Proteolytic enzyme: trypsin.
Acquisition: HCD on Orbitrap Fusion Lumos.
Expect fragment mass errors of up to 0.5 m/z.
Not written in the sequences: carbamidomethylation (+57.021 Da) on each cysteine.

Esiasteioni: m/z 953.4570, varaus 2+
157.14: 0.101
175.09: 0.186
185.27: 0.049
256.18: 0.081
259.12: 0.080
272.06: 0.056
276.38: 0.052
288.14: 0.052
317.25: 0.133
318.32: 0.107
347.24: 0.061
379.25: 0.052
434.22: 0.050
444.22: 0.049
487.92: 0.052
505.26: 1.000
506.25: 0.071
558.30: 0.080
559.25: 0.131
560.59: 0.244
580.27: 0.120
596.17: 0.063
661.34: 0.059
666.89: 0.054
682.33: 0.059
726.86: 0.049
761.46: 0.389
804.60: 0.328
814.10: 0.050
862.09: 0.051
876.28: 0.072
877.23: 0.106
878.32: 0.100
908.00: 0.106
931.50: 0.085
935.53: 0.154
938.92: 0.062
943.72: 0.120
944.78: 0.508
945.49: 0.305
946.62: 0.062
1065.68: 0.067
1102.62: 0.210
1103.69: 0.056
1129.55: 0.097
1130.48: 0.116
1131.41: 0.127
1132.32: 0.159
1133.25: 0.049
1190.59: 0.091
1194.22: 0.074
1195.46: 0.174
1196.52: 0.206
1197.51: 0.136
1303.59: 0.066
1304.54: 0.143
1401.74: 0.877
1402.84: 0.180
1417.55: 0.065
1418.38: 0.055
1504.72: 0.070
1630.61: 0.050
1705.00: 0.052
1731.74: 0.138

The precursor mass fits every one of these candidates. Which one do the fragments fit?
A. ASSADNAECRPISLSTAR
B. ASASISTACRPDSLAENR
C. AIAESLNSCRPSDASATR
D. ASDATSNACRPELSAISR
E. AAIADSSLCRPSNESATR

Answer: C
The b and y ion matches total 6 for A, 7 for B, 16 for C, 4 for D and 7 for E.

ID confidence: 0.99
Peak annotations: 157.14 a2 or y1-H2O | 175.09 y1 | 185.27 b2 | 256.18 b3 | 259.12 y2-NH3 | 276.38 y2 | 347.24 y3 | 434.22 y4 | 444.22 a5 | 505.26 y5 | 506.25 y5 iso1 | 661.34 y12^2 | 682.33 b7-NH3 | 761.46 y14^2 | 804.60 y8 | 944.78 precursor-H2O^2 | 1102.62 b10 | 1103.69 b10 iso1 | 1190.59 y11-NH3 | 1303.59 y12-H2O | 1304.54 y12-NH3 | 1401.74 b13 | 1402.84 b13 iso1 | 1417.55 y13-NH3 | 1418.38 y13-NH3 iso1 | 1504.72 y14-NH3 | 1630.61 b16 | 1731.74 b17